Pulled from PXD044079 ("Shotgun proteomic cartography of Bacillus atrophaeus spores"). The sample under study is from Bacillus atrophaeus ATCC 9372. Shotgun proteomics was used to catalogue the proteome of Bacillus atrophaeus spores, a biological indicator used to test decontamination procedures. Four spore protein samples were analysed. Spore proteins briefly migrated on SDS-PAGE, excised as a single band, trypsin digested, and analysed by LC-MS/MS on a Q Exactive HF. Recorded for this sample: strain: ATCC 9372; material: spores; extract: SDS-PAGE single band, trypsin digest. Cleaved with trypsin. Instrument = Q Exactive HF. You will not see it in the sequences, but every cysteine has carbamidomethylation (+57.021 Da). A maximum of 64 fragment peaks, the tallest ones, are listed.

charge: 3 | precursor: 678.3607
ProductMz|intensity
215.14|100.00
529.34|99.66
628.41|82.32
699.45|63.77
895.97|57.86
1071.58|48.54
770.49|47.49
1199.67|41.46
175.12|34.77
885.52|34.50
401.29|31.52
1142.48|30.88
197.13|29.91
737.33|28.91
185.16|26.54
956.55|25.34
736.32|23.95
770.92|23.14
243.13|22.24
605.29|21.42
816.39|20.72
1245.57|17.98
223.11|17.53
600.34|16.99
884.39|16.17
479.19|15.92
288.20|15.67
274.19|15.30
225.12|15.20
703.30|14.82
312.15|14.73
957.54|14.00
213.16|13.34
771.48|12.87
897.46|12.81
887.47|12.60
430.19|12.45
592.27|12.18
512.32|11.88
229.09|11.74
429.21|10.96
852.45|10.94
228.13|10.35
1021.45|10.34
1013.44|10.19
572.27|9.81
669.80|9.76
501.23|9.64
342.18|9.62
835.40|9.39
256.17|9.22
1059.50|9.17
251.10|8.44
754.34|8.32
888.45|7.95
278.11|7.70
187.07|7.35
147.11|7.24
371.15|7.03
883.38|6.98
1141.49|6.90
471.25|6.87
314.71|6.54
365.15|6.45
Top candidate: ELSYNNIKDADAAVQIIR [secure]
PTMs: none
Elemental formula: C88H145N25O30
Error: +0.7 ppm
Share of listed intensity explained: 72%
Backbone bonds with an ion: 14 of 17
Protein's organism: Bacillus atrophaeus
Order taken from the database: E1-L2, N5-I7
Interpreted peaks:
  175.12 y1
  187.07 int(DA)
  215.14 a2
  223.11 int(SY-CO)
  225.12 b2-H2O
  228.13 int(NI)
  229.09 int(NN)
  243.13 b2
  251.10 int(SY)
  278.11 int(YN)
  288.20 y2
  312.15 b3-H2O
  314.71 y5++
  342.18 int(NNI)
  365.15 int(SYN)
  401.29 y3
  430.19 int(KDAD)
  479.19 int(SYNN)
  512.32 y4-NH3
  529.34 y4
  600.34 y11++
  628.41 y5
  699.45 y6
  703.30 b6-H2O
  770.49 y7
  770.92 y14++
  816.39 b7-H2O
  852.45 y15++
  885.52 y8
  887.47 y16-NH3++
  895.97 y16++
  956.55 y9
  1059.50 b9-H2O
  1071.58 y10
  1199.67 y11
  1245.57 b11-H2O